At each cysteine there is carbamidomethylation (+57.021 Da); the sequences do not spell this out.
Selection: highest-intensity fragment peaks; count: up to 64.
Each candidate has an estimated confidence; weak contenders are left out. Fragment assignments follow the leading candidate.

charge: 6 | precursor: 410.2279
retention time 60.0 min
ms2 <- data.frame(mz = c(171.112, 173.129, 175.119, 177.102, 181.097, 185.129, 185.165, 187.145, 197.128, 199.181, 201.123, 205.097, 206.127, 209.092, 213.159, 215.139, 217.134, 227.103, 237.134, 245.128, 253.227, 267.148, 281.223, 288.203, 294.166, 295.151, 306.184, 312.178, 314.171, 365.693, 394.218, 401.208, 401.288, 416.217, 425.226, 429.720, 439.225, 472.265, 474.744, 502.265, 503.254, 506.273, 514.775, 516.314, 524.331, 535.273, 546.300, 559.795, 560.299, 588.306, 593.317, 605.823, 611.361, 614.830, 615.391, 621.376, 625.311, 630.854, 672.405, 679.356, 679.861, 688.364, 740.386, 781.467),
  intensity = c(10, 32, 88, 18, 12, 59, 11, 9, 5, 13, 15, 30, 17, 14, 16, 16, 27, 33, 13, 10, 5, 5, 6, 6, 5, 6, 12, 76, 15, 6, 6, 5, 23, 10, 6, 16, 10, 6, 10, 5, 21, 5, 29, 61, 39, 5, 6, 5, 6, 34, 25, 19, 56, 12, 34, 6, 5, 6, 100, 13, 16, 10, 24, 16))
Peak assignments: 175.119 = y1 +R, 312.178 = y2 +H, 206.127 = y3(2+) +V, 524.331 = y4 +I, 611.361 = y5 +S, 306.184 = y5(2+), 781.467 = y7 +GL, 185.129 = b2 +AL, 314.171 = b3 +E, 294.166 = y2-18, 295.151 = y2-17, 394.218 = y3-17, 506.273 = internal FTTR
Peptide candidates: {"ALEPFFTTRPHHAGLGLSIVHR": "high, 90%"}
Mods: none
Share of listed intensity explained: 32%
Protein match: histidine kinase (MXAN_0461, Q1DF42)
Protein positions: 178-199
Taxon: Myxococcus xanthus
Neutral mass: 2455.324 Da
Order not shown by the fragments: A1-L2, P4-L15, G16-L17

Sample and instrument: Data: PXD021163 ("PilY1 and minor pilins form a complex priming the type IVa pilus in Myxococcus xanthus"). The sample was prepared from Myxococcus xanthus DK 1622. Sample details: strain: DK1622 derivative. Cleaved with trypsin. Instrument | Q Exactive.